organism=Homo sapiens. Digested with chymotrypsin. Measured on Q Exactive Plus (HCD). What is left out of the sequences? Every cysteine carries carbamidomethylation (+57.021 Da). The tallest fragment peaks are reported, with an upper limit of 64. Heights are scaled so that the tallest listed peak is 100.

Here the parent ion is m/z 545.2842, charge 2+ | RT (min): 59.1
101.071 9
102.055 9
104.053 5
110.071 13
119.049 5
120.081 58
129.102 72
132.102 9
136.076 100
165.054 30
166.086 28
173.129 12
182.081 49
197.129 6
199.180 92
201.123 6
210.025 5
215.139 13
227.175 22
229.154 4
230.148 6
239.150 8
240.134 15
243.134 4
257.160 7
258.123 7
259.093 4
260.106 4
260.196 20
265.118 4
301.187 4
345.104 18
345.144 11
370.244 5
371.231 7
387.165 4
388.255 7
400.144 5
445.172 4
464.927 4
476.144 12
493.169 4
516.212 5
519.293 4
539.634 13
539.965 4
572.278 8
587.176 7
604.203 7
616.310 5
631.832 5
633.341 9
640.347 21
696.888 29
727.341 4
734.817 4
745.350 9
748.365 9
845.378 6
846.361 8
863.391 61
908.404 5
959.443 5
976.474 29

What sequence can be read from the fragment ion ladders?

The precursor m/z of 545.2842 at charge 2+ translates to a neutral mass of 1088.554 Da.

y-ion ladder, read starting at the C-terminus, from H2O plus a proton (19.018):
y1 132.102: +113.084 = L/I
y2 260.196: +128.094 = K
y3 388.255: +128.059 = Q
y4 519.293: +131.038 = M
y5 633.341: +114.048 = N
y6 748.365: +115.024 = D
y7 863.391: +115.026 = D
y8 976.474: +113.083 = L/I
Last y -> MH+ (whole peptide): 113.09 = L/I

The match is ILDDNMQKL (calculated mass 1088.554 Da). The masses do not tell L from I, so that choice is not read from the ladders.

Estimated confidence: confident, 99%
Fragment matches: immonium Q 101.071; immonium M 104.053; y1 132.102; a2 199.180; b2 227.175; y2 260.196; internal DDN 345.104; y3-18 370.244; y3-17 371.231; y3 388.255; internal DDNM 476.144; y4 519.293; y5-17 616.310; y5 633.341; y6 748.365; y7-18 845.378; y7-17 846.361; y7 863.391; y8-17 959.443; y8 976.474